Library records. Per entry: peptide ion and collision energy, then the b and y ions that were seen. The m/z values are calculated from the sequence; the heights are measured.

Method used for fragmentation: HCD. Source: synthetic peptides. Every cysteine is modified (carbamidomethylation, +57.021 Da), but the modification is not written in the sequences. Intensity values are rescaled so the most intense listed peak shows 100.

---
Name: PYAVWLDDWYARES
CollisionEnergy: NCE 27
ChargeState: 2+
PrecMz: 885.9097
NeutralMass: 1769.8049
mass_to_charge: [261.123,332.160,391.194,431.229,462.231,617.308,625.294,730.392,768.867,811.373,833.388,845.419,926.400,960.446,1041.427,1146.526,1154.511,1309.589,1340.591,1439.659,1510.696,1673.759]
int: [47,100,7,51,11,22,10,12,5,21,9,5,21,6,44,2,54,3,94,25,25,4]
ann: ["b2","b3","y3","b4","y4","b5","y5","b6","b12²⁺","y6","b13²⁺","b7","y7","b8","y8","b9","y9","b10","y10","y11","y12","y13"]

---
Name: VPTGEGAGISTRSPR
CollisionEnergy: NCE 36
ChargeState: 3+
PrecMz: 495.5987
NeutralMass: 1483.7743
mass_to_charge: [175.119,197.128,272.172,359.204,437.249,472.767,501.278,565.799,594.310,644.834,693.360,703.385]
int: [4,4,3,3,4,3,30,10,68,100,20,2]
ann: ["y1","b2","y2","y3","y8²⁺","y9²⁺","y10²⁺","y11²⁺","y12²⁺","y13²⁺","y14²⁺","y6"]

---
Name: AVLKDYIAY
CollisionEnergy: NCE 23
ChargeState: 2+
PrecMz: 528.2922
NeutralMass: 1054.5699
mass_to_charge: [171.113,182.081,253.118,284.197,402.237,412.292,437.755,443.239,492.774,527.319,690.382,772.388,803.466,874.503,885.472]
int: [16,100,64,2,6,1,8,3,1,2,21,8,85,94,38]
ann: ["b2","y1","y2","b3","b7²⁺","b4","b8²⁺","y7²⁺","y8²⁺","b5","b6","y6","b7","b8","y7"]

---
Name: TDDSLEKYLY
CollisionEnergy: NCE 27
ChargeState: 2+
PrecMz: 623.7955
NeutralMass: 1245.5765
mass_to_charge: [182.081,217.082,295.165,332.109,419.141,458.229,476.717,532.225,533.259,586.324,661.268,715.366,789.362,828.450,915.482,952.426,1030.509,1065.510,1145.536]
int: [100,42,27,21,13,2,5,8,3,16,14,26,17,14,15,83,32,60,9]
ann: ["y1","b2","y2","b3","b4","y3","b8²⁺","b5","b9²⁺","y4","b6","y5","b7","y6","y7","b8","y8","b9","y9"]

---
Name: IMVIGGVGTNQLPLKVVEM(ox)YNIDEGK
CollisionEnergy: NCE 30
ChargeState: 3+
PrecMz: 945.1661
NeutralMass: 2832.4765
mass_to_charge: [147.113,204.134,245.132,333.177,344.200,448.204,457.284,561.288,571.327,675.331,825.924,838.394,882.466,985.430,1003.517,1054.041,1082.551,1114.472,1132.086,1160.596,1189.107,1245.649,1295.183,1312.609,1650.841]
int: [4,9,100,14,50,17,1,7,4,9,11,8,2,6,5,4,23,6,5,11,39,18,8,6,9]
ann: ["y1","y2","b2","y3","b3","y4","b4","y5","b6","y6","y14²⁺","y7","y15²⁺","y8","y17²⁺","y18²⁺","y19²⁺","y9","y20²⁺","y21²⁺","y22²⁺","y23²⁺","y24²⁺","y11","y14"]

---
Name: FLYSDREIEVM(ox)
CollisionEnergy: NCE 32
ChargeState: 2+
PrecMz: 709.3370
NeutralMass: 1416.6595
mass_to_charge: [166.053,261.160,265.122,394.164,424.223,456.217,782.383,792.392,907.419,911.426,994.451,1024.510,1153.552,1157.514,1252.621,1270.598]
int: [100,34,41,2,2,1,4,4,5,12,23,12,59,43,14,3]
ann: ["y1","b2","y2","y3","b3","b7²⁺","b6","y6","y7","b7","y8","b8","b9","y9","b10","y10"]

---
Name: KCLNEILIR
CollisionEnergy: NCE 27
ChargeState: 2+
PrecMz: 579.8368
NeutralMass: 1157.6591
mass_to_charge: [175.119,288.203,289.133,401.287,402.217,514.371,515.789,643.414,645.302,757.457,870.541,984.555,1030.571]
int: [13,4,13,8,5,12,9,10,4,30,60,6,100]
ann: ["y1","y2","b2","y3","b3","y4","y8²⁺","y5","b5","y6","y7","b8","y8"]

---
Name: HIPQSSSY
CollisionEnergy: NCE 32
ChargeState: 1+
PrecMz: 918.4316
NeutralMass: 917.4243
mass_to_charge: [251.150,269.113,443.177,571.236,668.289,781.373]
int: [13,3,4,5,100,4]
ann: ["b2","y2","y4","y5","y6","y7"]

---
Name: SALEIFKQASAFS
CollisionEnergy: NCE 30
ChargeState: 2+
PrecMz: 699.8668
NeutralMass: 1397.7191
mass_to_charge: [159.076,253.118,272.160,401.203,514.287,661.356,738.378,885.446,917.509,988.546,998.531,1075.578,1127.573,1146.615]
int: [39,100,46,74,21,14,27,27,10,26,16,10,14,35]
ann: ["b2","y2","b3","b4","b5","b6","y7","y8","b8","b9","y9","b10","y10","b11"]

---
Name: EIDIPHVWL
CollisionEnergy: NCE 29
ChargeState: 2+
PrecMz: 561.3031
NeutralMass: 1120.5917
mass_to_charge: [132.102,243.134,318.181,358.161,417.250,554.309,651.361,764.445,804.425,879.472,992.556]
int: [13,9,6,8,5,6,100,7,3,29,2]
ann: ["y1","b2","y2","b3","y3","y4","y5","y6","b7","y7","y8"]

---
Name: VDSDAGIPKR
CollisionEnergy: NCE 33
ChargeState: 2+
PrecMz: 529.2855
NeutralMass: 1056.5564
mass_to_charge: [175.119,215.103,285.690,302.135,303.214,321.208,378.722,400.267,417.162,422.238,479.751,488.199,513.351,545.220,570.372,641.409,658.304,756.436,843.468,958.495]
int: [21,57,2,9,4,18,8,100,11,53,36,3,11,8,73,61,3,27,68,45]
ann: ["y1","b2","y5²⁺","b3","y2","y6²⁺","y7²⁺","y3","b4","y8²⁺","y9²⁺","b5","y4","b6","y5","y6","b7","y7","y8","y9"]

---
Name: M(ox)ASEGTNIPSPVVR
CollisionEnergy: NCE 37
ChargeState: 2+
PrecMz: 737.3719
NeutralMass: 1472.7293
mass_to_charge: [175.119,219.080,274.187,306.112,435.154,470.309,557.341,654.393,767.477,820.351,881.520,1039.589,1168.632,1255.664,1326.701]
int: [21,32,3,6,2,10,6,100,12,1,18,29,15,18,3]
ann: ["y1","b2","y2","b3","b4","y4","y5","y6","y7","b8","y8","y10","y11","y12","y13"]